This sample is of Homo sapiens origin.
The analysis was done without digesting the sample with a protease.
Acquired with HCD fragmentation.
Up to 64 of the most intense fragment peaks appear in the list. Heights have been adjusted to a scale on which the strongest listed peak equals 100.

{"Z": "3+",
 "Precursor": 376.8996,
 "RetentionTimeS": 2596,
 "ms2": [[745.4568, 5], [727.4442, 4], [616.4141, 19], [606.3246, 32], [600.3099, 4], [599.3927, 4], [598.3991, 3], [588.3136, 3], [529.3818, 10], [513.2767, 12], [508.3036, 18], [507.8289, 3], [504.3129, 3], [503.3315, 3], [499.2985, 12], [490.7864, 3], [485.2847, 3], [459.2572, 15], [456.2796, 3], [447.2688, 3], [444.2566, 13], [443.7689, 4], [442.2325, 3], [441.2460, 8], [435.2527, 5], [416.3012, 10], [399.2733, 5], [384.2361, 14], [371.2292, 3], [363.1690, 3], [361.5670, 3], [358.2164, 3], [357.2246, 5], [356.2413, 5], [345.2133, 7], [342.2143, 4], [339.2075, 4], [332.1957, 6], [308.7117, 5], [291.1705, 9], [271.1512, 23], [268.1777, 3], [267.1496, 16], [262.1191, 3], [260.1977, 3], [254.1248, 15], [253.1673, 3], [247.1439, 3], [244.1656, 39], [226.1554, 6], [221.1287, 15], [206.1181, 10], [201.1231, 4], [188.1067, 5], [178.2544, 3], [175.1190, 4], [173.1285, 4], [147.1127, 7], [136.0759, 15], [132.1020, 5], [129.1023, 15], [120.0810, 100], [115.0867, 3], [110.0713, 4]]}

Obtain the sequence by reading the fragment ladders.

Precursor m/z 376.8996 at 3+ works out to 1127.677 Da neutral mass.

y ladder (C-terminus first), start = water + proton (19.018):
y1 132.1020: +113.0842 = L/I
y2 260.1977: +128.0957 = K
y3 416.3012: +156.1035 = R
y4 529.3818: +113.0806 = L/I
y5 616.4141: +87.0323 = S
y6 745.4568: +129.0427 = E
Beyond the last y ion, up to the whole peptide (MH+): 383.23 = an unresolved gap

b ions, from the N-terminus, starting at a proton (1.007):
b2 271.1512: +270.1439 = a mass that would fit N + R
b3 384.2361: +113.0849 = L/I
b4 513.2767: +129.0406 = E
b5 600.3099: +87.0332 = S

The steps fix [270.1439 Da]LESLRKL, where a mass stands for residues that they leave open. Any L could be I.

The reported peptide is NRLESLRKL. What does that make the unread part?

NR accounts for the 270.1439 gap (calc. 270.144).
Whole peptide: calculated 1127.677 Da, measured 1127.677.

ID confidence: firm
Annotated peaks:
- 132.1020: y_1
- 254.1248: b_2-NH3
- 260.1977: y_2
- 271.1512: b_2
- 308.7117: y_5²⁺
- 356.2413: a_3
- 357.2246: int. SLR
- 384.2361: b_3
- 399.2733: y_3-NH3
- 416.3012: y_3
- 435.2527: b_7²⁺
- 485.2847: a_4
- 490.7864: b_8-NH3²⁺
- 499.2985: b_8²⁺
- 507.8289: y_8²⁺
- 513.2767: b_4
- 529.3818: y_4
- 598.3991: y_5-H2O
- 599.3927: y_5-NH3
- 600.3099: b_5
- 616.4141: y_5
- 727.4442: y_6-H2O
- 745.4568: y_6